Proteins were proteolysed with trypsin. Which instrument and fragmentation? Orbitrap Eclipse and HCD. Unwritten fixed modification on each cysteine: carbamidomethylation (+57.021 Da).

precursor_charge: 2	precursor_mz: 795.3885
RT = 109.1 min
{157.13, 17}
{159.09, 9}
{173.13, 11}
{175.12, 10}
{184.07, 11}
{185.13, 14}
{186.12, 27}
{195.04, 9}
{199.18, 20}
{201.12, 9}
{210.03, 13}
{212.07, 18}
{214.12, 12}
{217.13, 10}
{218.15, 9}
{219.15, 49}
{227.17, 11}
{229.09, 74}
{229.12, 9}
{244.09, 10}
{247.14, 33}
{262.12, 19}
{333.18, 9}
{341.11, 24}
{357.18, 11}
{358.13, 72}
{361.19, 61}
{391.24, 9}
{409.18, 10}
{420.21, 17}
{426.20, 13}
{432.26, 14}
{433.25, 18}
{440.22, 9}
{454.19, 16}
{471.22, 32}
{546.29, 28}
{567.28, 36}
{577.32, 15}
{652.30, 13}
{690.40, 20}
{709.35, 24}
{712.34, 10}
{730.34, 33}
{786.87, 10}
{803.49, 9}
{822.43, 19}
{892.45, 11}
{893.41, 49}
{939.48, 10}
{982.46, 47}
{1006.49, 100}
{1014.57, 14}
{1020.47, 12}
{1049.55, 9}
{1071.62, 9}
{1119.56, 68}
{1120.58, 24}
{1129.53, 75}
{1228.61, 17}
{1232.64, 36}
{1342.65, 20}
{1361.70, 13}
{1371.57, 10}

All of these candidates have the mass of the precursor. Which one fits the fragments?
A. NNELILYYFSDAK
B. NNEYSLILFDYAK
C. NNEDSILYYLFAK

It is A, NNELILYYFSDAK. Totals of matched b and y ions: 13 for A, 5 for B and 5 for C.

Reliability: 90%
Marked peaks: [(218.15, "y2"), (333.18, "y3"), (420.21, "y4"), (567.28, "y5"), (730.34, "y6"), (893.41, "y7"), (1006.49, "y8"), (1119.56, "y9"), (1232.64, "y10"), (1361.70, "y11"), (229.09, "b2"), (358.13, "b3"), (471.22, "b4"), (201.12, "y2-NH3"), (712.34, "y6-H2O"), (212.07, "b2-NH3"), (341.11, "b3-NH3"), (454.19, "b4-NH3"), (199.18, "int(LI-CO)"), (227.17, "int(LI)"), (244.09, "int(NE)"), (357.18, "int(NEL)")]
Likely co-fragmented peptide: VFNVFCLYGNVEK, charge 2, m/z 794.89; its peaks: b2 247.14, b3 361.19, y5 546.29, y6 709.35, y7 822.43, y8 982.46, y9 1129.53, y10 1228.61, y11 1342.65